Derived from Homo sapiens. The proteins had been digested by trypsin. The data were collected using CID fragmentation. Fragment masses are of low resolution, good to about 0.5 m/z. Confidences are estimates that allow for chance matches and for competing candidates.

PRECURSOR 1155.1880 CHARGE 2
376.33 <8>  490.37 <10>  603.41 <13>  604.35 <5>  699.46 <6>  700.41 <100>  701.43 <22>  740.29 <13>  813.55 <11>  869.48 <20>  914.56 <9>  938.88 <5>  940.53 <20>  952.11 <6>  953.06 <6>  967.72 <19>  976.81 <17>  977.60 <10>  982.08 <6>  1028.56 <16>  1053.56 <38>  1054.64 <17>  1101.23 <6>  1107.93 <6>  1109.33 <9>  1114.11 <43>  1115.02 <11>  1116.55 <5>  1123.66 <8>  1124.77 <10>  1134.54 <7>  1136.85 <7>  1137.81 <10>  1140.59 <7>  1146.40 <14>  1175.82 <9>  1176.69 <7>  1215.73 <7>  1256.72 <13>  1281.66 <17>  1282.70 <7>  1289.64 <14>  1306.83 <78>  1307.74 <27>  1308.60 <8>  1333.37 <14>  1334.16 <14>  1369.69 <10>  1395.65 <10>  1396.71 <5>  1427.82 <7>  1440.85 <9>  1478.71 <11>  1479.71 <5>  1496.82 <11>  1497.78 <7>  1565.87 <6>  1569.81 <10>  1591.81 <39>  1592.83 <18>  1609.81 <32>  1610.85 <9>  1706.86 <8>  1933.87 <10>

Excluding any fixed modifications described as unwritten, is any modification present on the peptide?
Yes. Modification(s): a TMT 6/10/11-plex tag on the N-terminus and a TMT 6/10/11-plex tag on K16.

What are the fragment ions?
y1 at 376.33, b2 at 490.37, y3 or b3 at 603.41, y4 at 700.41, y4 iso1 at 701.43, b4 at 740.29, y5 at 813.55, b5 at 869.48, y6 at 914.56, b6 at 940.53, y7 at 1028.56, b7 at 1053.56, b7 iso1 at 1054.64, b8-H2O at 1134.54, y8-NH3 at 1140.59, prec-H2O++ at 1146.40, y9 at 1256.72, b9 at 1281.66, b9 iso1 at 1282.70, y10 at 1369.69, b10 at 1395.65, b10 iso1 at 1396.71, y11 at 1440.85, b11-H2O at 1478.71, b11 at 1496.82, b11 iso1 at 1497.78, y12 at 1569.81, b12-H2O at 1591.81, b12 at 1609.81, b12 iso1 at 1610.85

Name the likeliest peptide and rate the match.
[+229.1629]-FILHEALVENTIPNIK[+229.1629] 0.99

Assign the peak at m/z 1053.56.
At m/z 1053.56 the ion is b7, which denotes the first 7 residues (FILHEAL), charge 1+.

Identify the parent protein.
Opioid growth factor receptor-like protein 1 (OGFRL1, Q5TC84), residues 261 to 276.

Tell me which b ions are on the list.
b2, b4, b5, b6, b7, b9, b10, b11 and b12.